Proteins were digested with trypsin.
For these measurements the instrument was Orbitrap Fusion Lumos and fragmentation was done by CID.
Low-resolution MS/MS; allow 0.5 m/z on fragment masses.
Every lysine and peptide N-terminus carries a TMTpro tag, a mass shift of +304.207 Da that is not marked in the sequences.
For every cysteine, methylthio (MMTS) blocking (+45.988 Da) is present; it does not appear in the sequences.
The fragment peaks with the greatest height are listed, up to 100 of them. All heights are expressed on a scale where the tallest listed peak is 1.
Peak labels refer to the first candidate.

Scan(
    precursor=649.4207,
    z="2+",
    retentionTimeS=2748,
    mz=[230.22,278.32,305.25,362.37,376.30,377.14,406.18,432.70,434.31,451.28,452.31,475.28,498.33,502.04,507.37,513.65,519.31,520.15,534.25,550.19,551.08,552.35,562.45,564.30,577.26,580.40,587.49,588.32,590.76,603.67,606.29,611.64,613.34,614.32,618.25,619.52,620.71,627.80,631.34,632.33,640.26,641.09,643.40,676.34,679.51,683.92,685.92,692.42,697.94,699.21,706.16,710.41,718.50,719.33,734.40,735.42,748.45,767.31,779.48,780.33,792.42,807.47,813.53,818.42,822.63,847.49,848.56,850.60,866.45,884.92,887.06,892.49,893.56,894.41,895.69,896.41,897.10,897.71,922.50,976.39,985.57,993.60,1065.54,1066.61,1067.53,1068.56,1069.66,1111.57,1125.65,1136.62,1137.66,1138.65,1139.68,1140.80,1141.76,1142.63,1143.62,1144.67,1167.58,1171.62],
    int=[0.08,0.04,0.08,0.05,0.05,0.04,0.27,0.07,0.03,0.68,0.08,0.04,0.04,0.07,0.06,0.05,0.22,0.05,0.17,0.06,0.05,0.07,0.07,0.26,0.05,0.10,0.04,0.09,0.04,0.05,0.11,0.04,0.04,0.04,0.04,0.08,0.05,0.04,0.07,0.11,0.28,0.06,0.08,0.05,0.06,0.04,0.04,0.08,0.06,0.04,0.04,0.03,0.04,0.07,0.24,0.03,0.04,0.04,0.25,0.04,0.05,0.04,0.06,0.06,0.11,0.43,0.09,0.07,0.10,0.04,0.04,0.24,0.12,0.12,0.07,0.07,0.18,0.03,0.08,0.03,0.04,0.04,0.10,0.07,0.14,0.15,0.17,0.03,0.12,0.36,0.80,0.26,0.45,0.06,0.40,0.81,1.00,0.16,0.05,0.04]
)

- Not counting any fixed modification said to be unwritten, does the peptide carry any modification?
  No.

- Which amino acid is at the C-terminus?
  Lysine [K].

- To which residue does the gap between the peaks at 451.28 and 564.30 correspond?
  Measured gap 113.02 versus residue mass 113.08: a match to leucine or isoleucine (L/I).

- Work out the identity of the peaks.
  406.18 -> b1, 434.31 -> y1-NH3, 451.28 -> y1, 452.31 -> y1 isotope, 519.31 -> b2, 520.15 -> b2 isotope, 564.30 -> y2, 588.32 -> b3-H2O, 606.29 -> b3, 640.26 -> prec-H2O++, 692.42 -> y4, 734.40 -> b5, 735.42 -> b5 isotope, 779.48 -> y5, 780.33 -> y5 isotope, 847.49 -> b6, 848.56 -> b6 isotope, 892.49 -> y6, 893.56 -> y6 isotope

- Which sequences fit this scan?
  TLSAGLK (highly likely, 85%)

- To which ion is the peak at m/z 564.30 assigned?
  The m/z 564.30 peak is y2, meaning the last 2 residues (LK), charge 1+.

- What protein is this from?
  DBF4-type zinc finger-containing protein 2 (ZDBF2, Q9HCK1), residues 281 to 287.

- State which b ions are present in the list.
  b1, b2, b3, b5 and b6.

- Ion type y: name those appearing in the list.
  y1, y2, y4, y5 and y6.